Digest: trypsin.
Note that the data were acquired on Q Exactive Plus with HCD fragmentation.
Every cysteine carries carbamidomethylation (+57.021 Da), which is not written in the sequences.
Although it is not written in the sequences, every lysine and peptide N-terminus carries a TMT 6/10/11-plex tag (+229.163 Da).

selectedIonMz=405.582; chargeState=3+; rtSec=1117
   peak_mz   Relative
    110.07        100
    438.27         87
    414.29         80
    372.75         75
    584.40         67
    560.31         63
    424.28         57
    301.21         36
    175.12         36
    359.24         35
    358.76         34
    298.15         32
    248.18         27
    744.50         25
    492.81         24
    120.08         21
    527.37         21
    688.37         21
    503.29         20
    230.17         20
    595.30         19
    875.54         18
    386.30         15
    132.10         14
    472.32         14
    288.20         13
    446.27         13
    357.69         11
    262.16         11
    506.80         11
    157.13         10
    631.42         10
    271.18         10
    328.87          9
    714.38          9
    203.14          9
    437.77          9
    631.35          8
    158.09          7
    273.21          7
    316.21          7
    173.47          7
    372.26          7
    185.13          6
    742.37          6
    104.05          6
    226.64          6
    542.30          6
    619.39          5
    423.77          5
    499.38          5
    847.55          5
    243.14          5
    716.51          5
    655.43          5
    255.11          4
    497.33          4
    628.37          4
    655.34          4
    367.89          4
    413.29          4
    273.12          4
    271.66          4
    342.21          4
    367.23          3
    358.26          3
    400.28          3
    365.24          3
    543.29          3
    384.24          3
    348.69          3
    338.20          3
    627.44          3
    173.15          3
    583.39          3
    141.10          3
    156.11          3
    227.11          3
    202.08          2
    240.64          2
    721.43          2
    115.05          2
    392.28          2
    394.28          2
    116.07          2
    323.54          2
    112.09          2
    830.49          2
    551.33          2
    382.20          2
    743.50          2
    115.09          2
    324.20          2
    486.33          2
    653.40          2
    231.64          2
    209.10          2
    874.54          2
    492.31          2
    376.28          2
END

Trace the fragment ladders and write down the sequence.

Precursor neutral mass is 1213.724 Da (m/z 405.582, charge state 3+).

y-ion ladder, read starting at the C-terminus, from H2O plus a proton (19.018):
y1 175.12: +156.10 = R
y2 288.20: +113.08 = L/I
y3 359.24: +71.04 = A
y4 446.27: +87.03 = S
y5 503.29: +57.02 = G
y6 560.31: +57.02 = G
y7 631.35: +71.04 = A
y8 688.37: +57.02 = G
MH+ minus the last y ion: 526.36 = a gap (residues unknown)

The b ions, taken from the N-terminus, build up from a proton (1.007):
b1 301.21: +300.20 = A with the terminal +229.16
b2 414.29: +113.08 = L/I
b3 527.37: +113.08 = L/I
b4 584.40: +57.03 = G
b5 655.43: +71.03 = A

With a calculated mass of 1213.735 Da, ALIGAGGSALR is the matched peptide. Caveat: nothing in these steps tells L from I.

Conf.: 0.90
Ions assigned: b2 at 414.29; b4 at 584.40; y6 at 560.31; b1 at 301.21; y1 at 175.12; y3 at 359.24; b3 at 527.37; y8 at 688.37; y5 at 503.29; cleaved tag at 230.17; a2 at 386.30; y2 at 288.20; y4 at 446.27; y2-NH3 at 271.18; y7 at 631.35; y1-NH3 at 158.09; a1 at 273.21; y6-H2O at 542.30; a3 at 499.38; y5-H2O 2+ at 243.14; b5 at 655.43; internal AGGS at 273.12; y6-H2O 2+ at 271.66; y3-NH3 at 342.21; y6-NH3 at 543.29; a5 at 627.44; internal GGS at 202.08; imm. R-NH3 at 112.09